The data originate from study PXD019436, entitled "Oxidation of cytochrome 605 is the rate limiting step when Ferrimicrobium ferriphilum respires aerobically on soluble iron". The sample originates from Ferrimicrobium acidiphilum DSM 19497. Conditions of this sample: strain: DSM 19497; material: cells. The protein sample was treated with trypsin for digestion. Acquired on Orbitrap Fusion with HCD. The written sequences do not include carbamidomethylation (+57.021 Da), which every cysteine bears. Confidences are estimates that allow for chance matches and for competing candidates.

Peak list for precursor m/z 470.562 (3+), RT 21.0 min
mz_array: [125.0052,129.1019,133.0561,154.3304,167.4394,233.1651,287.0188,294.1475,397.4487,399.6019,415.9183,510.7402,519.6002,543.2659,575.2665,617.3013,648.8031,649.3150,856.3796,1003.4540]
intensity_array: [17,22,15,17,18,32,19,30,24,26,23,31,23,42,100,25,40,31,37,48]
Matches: {"LFEGERPATDM(+15.99)K": "probable, 90%"}
Modified residues: oxidation on M11
Formula: C60H96N16O21S
Explained intensity: 56%
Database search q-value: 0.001
Stretches of unproven order: G4-D10, M11-K12
Identified fragments:
| m/z | ion |
|---|---|
| 129.1019 | y1-H2O |
| 233.1651 | a2 |
| 294.1475 | y2 |
| 510.7402 | y9++ |
| 543.2659 | y10-CH4SO++ |
| 575.2665 | y10++ |
| 648.8031 | y11++ |
| 1003.4540 | y9-NH3 |